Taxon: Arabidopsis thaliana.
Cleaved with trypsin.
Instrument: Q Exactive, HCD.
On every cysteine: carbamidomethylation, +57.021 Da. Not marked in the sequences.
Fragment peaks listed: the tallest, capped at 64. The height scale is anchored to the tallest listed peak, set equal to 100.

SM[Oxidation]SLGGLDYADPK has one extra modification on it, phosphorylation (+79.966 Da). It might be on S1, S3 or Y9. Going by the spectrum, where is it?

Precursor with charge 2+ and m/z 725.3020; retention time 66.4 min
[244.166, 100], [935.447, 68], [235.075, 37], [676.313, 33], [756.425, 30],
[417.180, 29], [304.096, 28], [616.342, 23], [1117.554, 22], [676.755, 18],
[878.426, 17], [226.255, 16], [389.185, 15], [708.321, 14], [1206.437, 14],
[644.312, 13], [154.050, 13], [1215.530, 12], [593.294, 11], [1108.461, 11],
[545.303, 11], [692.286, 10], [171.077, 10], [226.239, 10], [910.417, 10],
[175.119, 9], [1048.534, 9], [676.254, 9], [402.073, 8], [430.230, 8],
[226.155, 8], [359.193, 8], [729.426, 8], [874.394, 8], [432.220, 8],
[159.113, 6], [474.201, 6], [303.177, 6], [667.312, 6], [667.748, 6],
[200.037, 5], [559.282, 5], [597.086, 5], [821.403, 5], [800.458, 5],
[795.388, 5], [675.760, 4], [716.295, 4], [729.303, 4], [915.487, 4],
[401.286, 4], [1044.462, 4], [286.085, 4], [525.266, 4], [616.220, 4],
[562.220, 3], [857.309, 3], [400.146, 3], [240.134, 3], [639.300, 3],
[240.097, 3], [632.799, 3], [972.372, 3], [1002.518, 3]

The modification lies on S3, hence SM[Oxidation]S[Phospho]LGGLDYADPK. The assignment to S3 agrees with b2 at 235.075 and y11 at 1215.530, while the assignment to S1 does not. ion(s): y6 at 708.321, y8 at 878.426 and y9 at 935.447 | fits: S3 | does not fit: Y9.

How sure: 99%
Fragment assignments:
y2: 244.17
y9: 935.45
b2: 235.08
precursor-H3PO4²⁺: 676.31
b4-H3PO4: 417.18
b3-H3PO4: 304.10
y11-H3PO4: 1117.55
y8: 878.43
y6: 708.32
b11: 1206.44
b7-H3PO4: 644.31
y11: 1215.53
y5: 593.29
b11-H3PO4: 1108.46
b2-CH4SO: 171.08
y10: 1048.53
b3: 402.07
y4: 430.23
y2-H2O: 226.16
y3: 359.19
b5-H3PO4: 474.20
y11-H3PO4²⁺: 559.28
y7: 821.40
precursor-H2O²⁺: 716.30
b8: 857.31
y12-H3PO4²⁺: 632.80